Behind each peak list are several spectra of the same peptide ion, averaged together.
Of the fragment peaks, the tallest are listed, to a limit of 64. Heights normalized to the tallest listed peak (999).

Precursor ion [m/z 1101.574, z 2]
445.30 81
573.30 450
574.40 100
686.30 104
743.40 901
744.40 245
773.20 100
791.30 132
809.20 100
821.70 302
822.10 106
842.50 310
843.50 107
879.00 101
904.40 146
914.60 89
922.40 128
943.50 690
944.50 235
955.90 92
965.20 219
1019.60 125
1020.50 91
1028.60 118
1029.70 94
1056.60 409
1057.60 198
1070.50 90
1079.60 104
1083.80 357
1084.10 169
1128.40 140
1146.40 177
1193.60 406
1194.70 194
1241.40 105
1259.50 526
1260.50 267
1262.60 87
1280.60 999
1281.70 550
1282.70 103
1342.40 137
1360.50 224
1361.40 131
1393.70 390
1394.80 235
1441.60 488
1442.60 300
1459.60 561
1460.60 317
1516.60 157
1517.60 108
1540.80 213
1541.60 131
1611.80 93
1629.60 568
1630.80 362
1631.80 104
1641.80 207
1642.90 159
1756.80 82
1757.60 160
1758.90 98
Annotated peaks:
445.30 → y4
573.30 → y6
686.30 → y7
743.40 → y8
842.50 → y9
943.50 → y10
1056.60 → y11
1193.60 → y12
1280.60 → y13
1393.70 → y14
1540.80 → y15
1641.80 → y16
821.70 → y16(2+)
1756.80 → y17
879.00 → y17(2+)
914.60 → y18(2+)
965.20 → y19(2+)
809.20 → b8
922.40 → b9
1146.40 → b11
1259.50 → b12
1360.50 → b13
1459.60 → b14
1516.60 → b15
1629.60 → b16
1028.60 → b21(2+)
1262.60 → y13-H2O
791.30 → b8-H2O
904.40 → b9-H2O
1128.40 → b11-H2O
1241.40 → b12-H2O
1441.60 → b14-H2O
1611.80 → b16-H2O
574.40 → y6 isotope
744.40 → y8 isotope
843.50 → y9 isotope
944.50 → y10 isotope
1057.60 → y11 isotope
1194.70 → y12 isotope
1260.50 → b12 isotope
1281.70 → y13 isotope
1361.40 → b13 isotope
1394.80 → y14 isotope
1442.60 → b14-H2O isotope
1460.60 → b14 isotope
1517.60 → b15 isotope
1642.90 → y16 isotope
Best hit: SGETADTFISHLTVGIGAGQLK (confidence 99%)
Mods: none; Intensity explained: 84%; Organism: Schizosaccharomyces pombe

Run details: Sample organism: Schizosaccharomyces pombe. Fragment ions were generated by CID. Fragment m/z values are accurate only to about 0.5.